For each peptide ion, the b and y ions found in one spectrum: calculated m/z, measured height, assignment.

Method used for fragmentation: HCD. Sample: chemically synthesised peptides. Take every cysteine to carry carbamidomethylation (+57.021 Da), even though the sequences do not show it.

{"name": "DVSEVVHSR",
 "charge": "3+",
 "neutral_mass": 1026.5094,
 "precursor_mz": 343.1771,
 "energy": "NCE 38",
 "productMz": [175.1190,200.1086,215.1026,249.6428,262.1510,299.1770,399.2099,498.2783,597.3467,726.3893],
 "rel": [860,430,70,160,510,50,1000,870,630,50],
 "ann": ["y1","y3^2+","b2","y4^2+","y2","y5^2+","y3","y4","y5","y6"]}

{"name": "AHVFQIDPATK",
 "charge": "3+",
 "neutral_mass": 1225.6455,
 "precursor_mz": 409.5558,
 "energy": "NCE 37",
 "productMz": [147.1128,208.6288,209.1033,248.1605,308.1717,319.1976,416.2504,455.2401,531.2773,583.2987,644.3614],
 "rel": [170,150,980,440,1000,220,660,240,60,150,20],
 "ann": ["y1","y4^2+","b2","y2","b3","y3","y4","b4","y5","b5","y6"]}

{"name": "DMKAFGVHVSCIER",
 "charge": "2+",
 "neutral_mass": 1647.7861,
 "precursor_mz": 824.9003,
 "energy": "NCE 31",
 "productMz": [175.1190,247.0747,304.1616,375.1697,446.2068,450.7214,500.2556,528.7664,577.2762,593.2752,602.3006,637.8192,650.2966,664.3083,701.8666,749.3651,763.3767,767.3868,886.4240,900.4356,985.4924,999.5040,1056.5255,1203.5939,1274.6310,1474.6818],
 "rel": [230,20,30,90,520,30,20,30,30,220,200,280,70,420,460,170,360,500,140,1000,120,230,880,740,600,60],
 "ann": ["y1","b2","y2","b3","b4","y7^2+","y8^2+","y9^2+","y4","b5","y10^2+","y11^2+","b6","y5","y12^2+","b7","y6","y13^2+","b8","y7","b9","y8","y9","y10","y11","b13"]}

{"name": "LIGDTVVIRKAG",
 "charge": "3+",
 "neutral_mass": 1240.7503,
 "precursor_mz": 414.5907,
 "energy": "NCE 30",
 "productMz": [147.0764,227.1754,275.1714,322.2161,371.7503,422.2742,431.2725,479.7876,508.2984,544.3566,564.8404,643.4250,742.4934,843.5411,958.5680,1015.5895],
 "rel": [40,120,40,90,170,280,140,110,800,480,250,1000,300,150,50,80],
 "ann": ["y2","b2","y3","y6^2+","y7^2+","y8^2+","y4","y9^2+","y10^2+","y5","y11^2+","y6","y7","y8","y9","y10"]}

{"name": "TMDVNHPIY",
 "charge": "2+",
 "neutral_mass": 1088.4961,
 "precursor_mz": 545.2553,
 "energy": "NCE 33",
 "productMz": [182.0812,233.0954,295.1652,348.1224,392.2180,494.7315,529.2769,643.3198,698.2927,742.3882,795.3454,857.4152,908.4294,988.4557],
 "rel": [350,250,100,240,370,20,150,150,80,130,30,1000,40,100],
 "ann": ["y1","b2","y2","b3","y3","y8^2+","y4","y5","b6","y6","b7","y7","b8","y8"]}

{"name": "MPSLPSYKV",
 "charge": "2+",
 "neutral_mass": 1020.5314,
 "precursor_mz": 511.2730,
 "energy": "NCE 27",
 "productMz": [118.0863,229.1005,246.1812,297.1683,316.1326,409.2445,429.2166,445.7527,452.7335,496.2766,593.3293,613.3014,706.4134,776.3647,793.4454,890.4982,904.4597],
 "rel": [30,110,80,50,70,20,100,1000,20,20,600,30,90,70,370,640,30],
 "ann": ["y1","b2","y2","y5^2+","b3","y3","b4","y8^2+","b8^2+","y4","y5","b6","y6","b7","y7","y8","b8"]}

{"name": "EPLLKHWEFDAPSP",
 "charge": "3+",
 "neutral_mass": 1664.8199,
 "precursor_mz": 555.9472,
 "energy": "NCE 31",
 "productMz": [116.0706,203.1026,227.1026,300.1554,340.1867,453.2708,517.2769,590.8111,648.3246,683.8431,732.3695,1033.5465,1366.6790],
 "rel": [1000,100,20,20,20,10,10,20,40,60,10,10,30],
 "ann": ["y1","y2","b2","y3","b3","b4","b8^2+","b9^2+","b10^2+","b11^2+","b12^2+","b8","b11"]}